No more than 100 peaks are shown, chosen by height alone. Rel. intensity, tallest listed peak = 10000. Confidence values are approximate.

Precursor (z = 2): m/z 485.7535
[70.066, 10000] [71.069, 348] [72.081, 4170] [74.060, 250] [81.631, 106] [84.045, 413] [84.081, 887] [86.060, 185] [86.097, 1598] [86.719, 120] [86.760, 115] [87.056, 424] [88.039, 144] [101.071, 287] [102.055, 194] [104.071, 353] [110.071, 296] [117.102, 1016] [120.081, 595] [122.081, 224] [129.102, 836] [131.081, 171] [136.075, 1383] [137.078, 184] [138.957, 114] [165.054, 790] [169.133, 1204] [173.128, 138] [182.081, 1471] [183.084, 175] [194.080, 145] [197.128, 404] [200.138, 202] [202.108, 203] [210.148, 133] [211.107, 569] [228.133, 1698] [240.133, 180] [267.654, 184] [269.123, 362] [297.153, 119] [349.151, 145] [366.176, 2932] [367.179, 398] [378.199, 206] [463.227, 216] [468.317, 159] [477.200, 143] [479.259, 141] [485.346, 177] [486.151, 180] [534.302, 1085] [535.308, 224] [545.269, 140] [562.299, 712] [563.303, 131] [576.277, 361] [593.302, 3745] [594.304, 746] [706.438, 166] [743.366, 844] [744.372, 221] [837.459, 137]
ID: VQPPGNPVY
How sure: confident, 99%
Modifications: none; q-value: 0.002; Organism: Homo sapiens; Measured neutral mass: 969.492 Da; Order not shown by the fragments: V1-Q2, P3-G5, P7-V8
Assigned peaks: imm. P (70.066), imm. P iso1 (71.069), imm. V (72.081), imm. Q-NH3 (84.045), imm. N (87.056), imm. Q (101.071), imm. Y (136.075), imm. Y iso1 (137.078), internal PV-CO (169.133), y1 (182.081), y1 iso1 (183.084), internal PV (197.128), a2 (200.138), b2-NH3 (211.107), b2 (228.133), internal PGN (269.123), internal PPGN (366.176), internal PPGN iso1 (367.179), y3 (378.199), internal PPGNP (463.227), b5 (479.259), internal PPGNPV (562.299), internal PPGNPV iso1 (563.303), b6-NH3 (576.277), b6 (593.302), b6 iso1 (594.304), y7 (743.366), y7 iso1 (744.372)

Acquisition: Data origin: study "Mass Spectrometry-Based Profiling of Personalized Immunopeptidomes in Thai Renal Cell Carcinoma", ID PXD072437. Organism(s): Homo sapiens. Conditions of this sample: material: kidney tumour tissue; clinical group: renal cell carcinoma; extract: HLA class I immunopeptides (W6/32 immunoprecipitation); fraction: 11. The peptides went into the measurement without being digested by a protease. Instrument used: Q Exactive HF.